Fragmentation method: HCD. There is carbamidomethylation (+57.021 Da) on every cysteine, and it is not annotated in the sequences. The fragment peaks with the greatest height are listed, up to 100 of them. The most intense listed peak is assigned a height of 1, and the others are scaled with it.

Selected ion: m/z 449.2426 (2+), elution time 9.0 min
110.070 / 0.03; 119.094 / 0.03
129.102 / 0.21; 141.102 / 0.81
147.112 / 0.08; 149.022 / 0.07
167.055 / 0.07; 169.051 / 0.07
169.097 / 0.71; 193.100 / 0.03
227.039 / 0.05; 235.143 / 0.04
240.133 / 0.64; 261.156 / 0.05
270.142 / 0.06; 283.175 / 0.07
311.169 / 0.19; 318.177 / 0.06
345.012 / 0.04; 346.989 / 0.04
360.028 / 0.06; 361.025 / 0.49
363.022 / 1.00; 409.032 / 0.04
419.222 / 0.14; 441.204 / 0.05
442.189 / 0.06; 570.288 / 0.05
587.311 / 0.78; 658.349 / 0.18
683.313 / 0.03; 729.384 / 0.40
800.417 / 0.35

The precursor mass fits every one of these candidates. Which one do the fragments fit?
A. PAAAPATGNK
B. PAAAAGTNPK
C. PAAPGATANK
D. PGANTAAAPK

The answer is A. Looking at matched b and y ions, we get 11 for A, 8 for B, 7 for C and 3 for D.

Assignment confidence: very strong, 99%
Fragment matches: y1-H2O at 129.102, a2 at 141.102, y1 at 147.112, b2 at 169.097, b3 at 240.133, y2 at 261.156, int(PAT) at 270.142, a4 at 283.175, b4 at 311.169, y3 at 318.177, y4 at 419.222, y6-NH3 at 570.288, y6 at 587.311, y7 at 658.349, y8 at 729.384, y9 at 800.417